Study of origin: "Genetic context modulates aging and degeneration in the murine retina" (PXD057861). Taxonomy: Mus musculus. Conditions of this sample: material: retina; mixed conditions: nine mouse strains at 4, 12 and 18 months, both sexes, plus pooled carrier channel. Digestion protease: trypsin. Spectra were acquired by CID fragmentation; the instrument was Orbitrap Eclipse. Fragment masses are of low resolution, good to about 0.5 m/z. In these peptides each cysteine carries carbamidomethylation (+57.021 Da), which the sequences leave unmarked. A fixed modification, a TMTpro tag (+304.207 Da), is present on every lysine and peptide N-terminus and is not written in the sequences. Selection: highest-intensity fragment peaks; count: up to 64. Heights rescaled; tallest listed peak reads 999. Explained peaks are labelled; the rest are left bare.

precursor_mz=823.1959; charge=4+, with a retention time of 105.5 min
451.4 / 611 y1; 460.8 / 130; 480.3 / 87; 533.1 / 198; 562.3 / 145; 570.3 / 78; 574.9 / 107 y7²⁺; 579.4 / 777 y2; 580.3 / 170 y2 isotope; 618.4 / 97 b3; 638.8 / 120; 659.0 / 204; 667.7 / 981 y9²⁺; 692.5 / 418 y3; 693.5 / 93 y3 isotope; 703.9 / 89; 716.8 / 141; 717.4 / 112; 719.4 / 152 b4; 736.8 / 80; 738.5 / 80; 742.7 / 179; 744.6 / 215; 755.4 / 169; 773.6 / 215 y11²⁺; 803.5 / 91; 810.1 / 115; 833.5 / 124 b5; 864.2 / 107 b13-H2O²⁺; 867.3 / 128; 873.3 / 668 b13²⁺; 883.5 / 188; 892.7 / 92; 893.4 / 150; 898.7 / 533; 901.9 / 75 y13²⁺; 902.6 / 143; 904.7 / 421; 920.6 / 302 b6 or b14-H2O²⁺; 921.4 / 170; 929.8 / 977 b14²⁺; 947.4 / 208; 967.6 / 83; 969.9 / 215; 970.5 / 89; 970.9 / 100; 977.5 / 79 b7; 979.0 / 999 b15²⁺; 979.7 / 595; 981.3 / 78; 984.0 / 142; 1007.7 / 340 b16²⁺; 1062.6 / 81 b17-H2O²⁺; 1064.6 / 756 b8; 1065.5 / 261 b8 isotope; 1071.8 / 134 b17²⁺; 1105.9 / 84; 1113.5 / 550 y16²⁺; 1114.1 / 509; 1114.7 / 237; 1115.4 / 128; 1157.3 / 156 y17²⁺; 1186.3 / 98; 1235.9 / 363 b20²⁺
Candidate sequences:
  AELTNSGSPYYQELVGQSQLQLQK	0.99
Mass error: +1.8 ppm; Cleavages seen: 15 of 23; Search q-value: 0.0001; Protein match: Interphotoreceptor matrix proteoglycan 1 (Impg1, Q8R1W8); Location: 252-275; Species: Mus musculus; Observed mass: 3288.754 Da; Residues whose order the peaks leave open: A1-L3, S6-G7, P9-Y11, Q12-E13, S18-L20